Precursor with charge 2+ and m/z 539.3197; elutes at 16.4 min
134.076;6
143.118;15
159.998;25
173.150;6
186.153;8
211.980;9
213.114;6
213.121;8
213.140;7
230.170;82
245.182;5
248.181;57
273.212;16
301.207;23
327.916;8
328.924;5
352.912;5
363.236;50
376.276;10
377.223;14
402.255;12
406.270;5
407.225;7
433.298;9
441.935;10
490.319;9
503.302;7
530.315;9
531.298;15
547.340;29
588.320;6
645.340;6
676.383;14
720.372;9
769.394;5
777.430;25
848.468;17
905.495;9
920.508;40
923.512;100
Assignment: [TMT6plex]-ATEGGGK[TMT6plex] [secure, 99%]
Mass error: +1.6 ppm
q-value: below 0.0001
Precursor neutral mass: 1076.625 Da
Residues the ladder does not order: none
Labelled peaks:
134.076;6 (n/a)
143.118;15 (n/a)
159.998;25 (n/a)
173.150;6 (n/a)
186.153;8 (n/a)
211.980;9 (n/a)
213.114;6 (n/a)
213.121;8 (n/a)
213.140;7 (n/a)
230.170;82 (tag ion)
245.182;5 (n/a)
248.181;57 (n/a)
273.212;16 (a1)
301.207;23 (b1)
327.916;8 (n/a)
328.924;5 (n/a)
352.912;5 (n/a)
363.236;50 (n/a)
376.276;10 (y1)
377.223;14 (n/a)
402.255;12 (b2)
406.270;5 (n/a)
407.225;7 (n/a)
433.298;9 (y2)
441.935;10 (n/a)
490.319;9 (y3)
503.302;7 (a3)
530.315;9 (p-H2O^2+)
531.298;15 (b3)
547.340;29 (y4)
588.320;6 (b4)
645.340;6 (b5)
676.383;14 (y5)
720.372;9 (n/a)
769.394;5 (n/a)
777.430;25 (y6)
848.468;17 (n/a)
905.495;9 (n/a)
920.508;40 (n/a)
923.512;100 (n/a)

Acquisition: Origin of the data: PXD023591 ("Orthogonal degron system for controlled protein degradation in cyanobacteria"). Source species: Synechococcus elongatus PCC 7942 = FACHB-805. Conditions of this sample: strain: PCC 7942; method: TMT labelling, nanoLC-MS/MS Q Exactive HF-X, HCD DDA; mixed conditions: uninduced, 2 h induced, 4 h induced degron system (3 replicates each). The proteins had been digested by trypsin.